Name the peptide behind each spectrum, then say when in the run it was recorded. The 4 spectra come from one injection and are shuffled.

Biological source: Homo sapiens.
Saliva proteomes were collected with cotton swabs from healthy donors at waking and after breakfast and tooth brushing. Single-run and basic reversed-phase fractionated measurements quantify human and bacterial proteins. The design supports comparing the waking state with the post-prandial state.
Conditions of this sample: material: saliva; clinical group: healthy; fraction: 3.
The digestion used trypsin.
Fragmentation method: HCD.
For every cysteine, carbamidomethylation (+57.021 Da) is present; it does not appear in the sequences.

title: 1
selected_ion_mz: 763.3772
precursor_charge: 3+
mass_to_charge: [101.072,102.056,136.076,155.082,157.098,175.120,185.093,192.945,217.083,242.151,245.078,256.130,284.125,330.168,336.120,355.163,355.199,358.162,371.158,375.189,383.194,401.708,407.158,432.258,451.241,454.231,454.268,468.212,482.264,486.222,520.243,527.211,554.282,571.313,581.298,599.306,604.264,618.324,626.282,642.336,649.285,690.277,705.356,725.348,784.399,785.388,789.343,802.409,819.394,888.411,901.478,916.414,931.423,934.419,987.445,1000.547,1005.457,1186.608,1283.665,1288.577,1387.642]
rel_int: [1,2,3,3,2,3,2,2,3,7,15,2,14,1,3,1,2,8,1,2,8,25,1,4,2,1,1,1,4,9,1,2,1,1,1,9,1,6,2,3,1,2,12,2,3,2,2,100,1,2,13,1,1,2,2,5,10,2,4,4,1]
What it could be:
- DELQLYGDAPGEVVPSGESGLR | 99%
Annotation:
- 101.072: imm(Q)
- 102.056: imm(E)
- 136.076: imm(Y)
- 155.082: internal PG
- 157.098: internal PS-CO
- 175.120: y(1)+
- 185.093: internal PS
- 217.083: a(2)+
- 242.151: internal LQ
- 245.078: b(2)+
- 284.125: internal DAP
- 330.168: a(3)+
- 336.120: internal YGD
- 355.163: internal APGE
- 358.162: b(3)+
- 371.158: internal PSGE
- 383.194: internal PGEV
- 401.708: y(8)++
- 407.158: internal YGDA
- 432.258: y(4)+
- 451.241: y(9)++
- 468.212: b(4)-H2O+
- 482.264: internal PGEVV
- 486.222: b(4)+
- 571.313: a(5)+
- 581.298: b(5)-H2O+
- 599.306: b(5)+
- 618.324: y(6)+
- 642.336: y(13)++
- 705.356: y(7)+
- 784.399: y(8)-H2O+
- 785.388: y(8)-NH3+
- 802.409: y(8)+
- 819.394: b(7)+
- 901.478: y(9)+
- 916.414: b(8)-H2O+
- 934.419: b(8)+
- 987.445: b(9)-H2O+
- 1000.547: y(10)+
- 1005.457: b(9)+
- 1186.608: y(12)+
- 1283.665: y(13)+
- 1288.577: b(12)+
- 1387.642: b(13)+
RT: 93.9 min

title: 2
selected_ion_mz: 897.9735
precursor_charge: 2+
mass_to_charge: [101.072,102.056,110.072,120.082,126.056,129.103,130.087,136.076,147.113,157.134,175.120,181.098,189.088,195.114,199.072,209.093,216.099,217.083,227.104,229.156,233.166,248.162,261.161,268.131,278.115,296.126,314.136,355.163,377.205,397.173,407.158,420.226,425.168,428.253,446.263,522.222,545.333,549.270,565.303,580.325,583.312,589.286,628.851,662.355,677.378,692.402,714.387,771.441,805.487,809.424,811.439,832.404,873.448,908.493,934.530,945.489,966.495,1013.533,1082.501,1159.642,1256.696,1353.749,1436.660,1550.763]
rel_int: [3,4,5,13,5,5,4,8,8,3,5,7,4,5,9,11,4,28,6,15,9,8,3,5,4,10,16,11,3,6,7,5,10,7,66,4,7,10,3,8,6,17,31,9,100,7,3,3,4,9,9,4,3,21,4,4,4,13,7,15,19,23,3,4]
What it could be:
- Q(+0.98)PSQPPPQEIFVPTTK | 98%
Annotation:
- 101.072: imm(Q)
- 102.056: a(1)+
- 120.082: imm(F)
- 129.103: y(1)-H2O+
- 130.087: y(1)-NH3+
- 147.113: y(1)+
- 195.114: internal PP
- 209.093: b(2)-H2O+
- 216.099: internal SQ
- 227.104: b(2)+
- 233.166: internal IF-CO
- 248.162: y(2)+
- 261.161: internal IF
- 296.126: b(3)-H2O+
- 314.136: b(3)+
- 355.163: internal PQE
- 420.226: internal QPPP
- 425.168: b(4)-NH3+
- 428.253: y(4)-H2O+
- 446.263: y(4)+
- 522.222: b(5)-NH3+
- 545.333: y(5)+
- 549.270: internal PPPQE
- 565.303: internal PPQEI
- 580.325: y(10)++
- 628.851: y(11)++
- 662.355: internal PPPQEI
- 677.378: y(12)++
- 692.402: y(6)+
- 714.387: internal PQEIFV
- 805.487: y(7)+
- 934.530: y(8)+
- 1159.642: y(10)+
- 1256.696: y(11)+
- 1353.749: y(12)+
RT: 95.3 min

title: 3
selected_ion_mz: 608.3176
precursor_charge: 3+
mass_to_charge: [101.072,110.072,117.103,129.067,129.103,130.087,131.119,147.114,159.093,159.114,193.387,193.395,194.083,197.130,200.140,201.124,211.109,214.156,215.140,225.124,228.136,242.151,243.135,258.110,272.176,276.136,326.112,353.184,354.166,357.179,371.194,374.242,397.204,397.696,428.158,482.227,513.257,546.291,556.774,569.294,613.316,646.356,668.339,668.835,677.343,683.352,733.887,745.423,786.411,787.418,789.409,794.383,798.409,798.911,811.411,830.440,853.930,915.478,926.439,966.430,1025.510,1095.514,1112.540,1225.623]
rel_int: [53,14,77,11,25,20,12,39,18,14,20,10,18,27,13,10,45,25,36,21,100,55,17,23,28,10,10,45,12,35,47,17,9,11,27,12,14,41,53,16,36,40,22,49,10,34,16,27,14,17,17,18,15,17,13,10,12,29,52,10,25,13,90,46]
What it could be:
- VQQ(+0.98)LQISVDQHGDNLK | 99%
Annotation:
- 101.072: imm(Q)
- 110.072: imm(H)
- 129.103: y(1)-H2O+
- 130.087: y(1)-NH3+
- 147.114: y(1)+
- 200.140: a(2)+
- 201.124: internal IS
- 211.109: b(2)-NH3+
- 214.156: internal LQ-CO
- 215.140: internal Q(+0.98)L-CO
- 228.136: b(2)+
- 242.151: internal LQ
- 243.135: internal Q(+0.98)L
- 258.110: internal QQ(+0.98)
- 357.179: b(3)+
- 371.194: internal QQ(+0.98)L
- 374.242: y(3)+
- 397.204: y(7)-H2O++
- 397.696: y(7)-NH3++
- 513.257: y(9)++
- 546.291: y(5)+
- 556.774: y(10)++
- 613.316: y(11)++
- 668.339: y(12)-H2O++
- 668.835: y(12)-NH3++
- 677.343: y(12)++
- 683.352: y(6)+
- 733.887: y(13)++
- 789.409: y(14)-H2O++
- 794.383: y(7)-NH3+
- 798.409: y(14)++
- 798.911: y(14)++ iso1
- 811.411: y(7)+
- 853.930: y(15)-NH3++
- 926.439: y(8)+
- 1025.510: y(9)+
- 1095.514: y(10)-NH3+
- 1112.540: y(10)+
- 1225.623: y(11)+
RT: 69.7 min

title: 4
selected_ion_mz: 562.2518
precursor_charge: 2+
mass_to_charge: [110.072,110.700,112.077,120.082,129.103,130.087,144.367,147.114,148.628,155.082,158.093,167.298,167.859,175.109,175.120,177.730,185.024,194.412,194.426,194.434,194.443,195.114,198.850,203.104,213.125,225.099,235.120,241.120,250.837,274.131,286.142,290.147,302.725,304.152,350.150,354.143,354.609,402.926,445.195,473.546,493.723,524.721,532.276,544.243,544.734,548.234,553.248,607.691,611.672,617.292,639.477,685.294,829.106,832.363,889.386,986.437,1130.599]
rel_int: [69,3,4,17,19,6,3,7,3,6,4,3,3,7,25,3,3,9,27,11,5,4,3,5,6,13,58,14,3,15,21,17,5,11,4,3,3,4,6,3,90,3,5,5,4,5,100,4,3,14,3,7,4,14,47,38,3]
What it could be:
- HPGFHQ(+0.98)EDR | 99%
Annotation:
- 110.072: imm(H)
- 120.082: imm(F)
- 155.082: internal PG
- 158.093: y(1)-NH3+
- 175.120: y(1)+
- 235.120: b(2)+
- 274.131: b(3)-H2O+
- 290.147: y(2)+
- 445.195: y(7)++
- 493.723: y(8)++
- 548.234: y(4)+
- 553.248: precursor-H2O++
- 685.294: y(5)+
- 832.363: y(6)+
- 889.386: y(7)+
- 986.437: y(8)+
RT: 20.1 min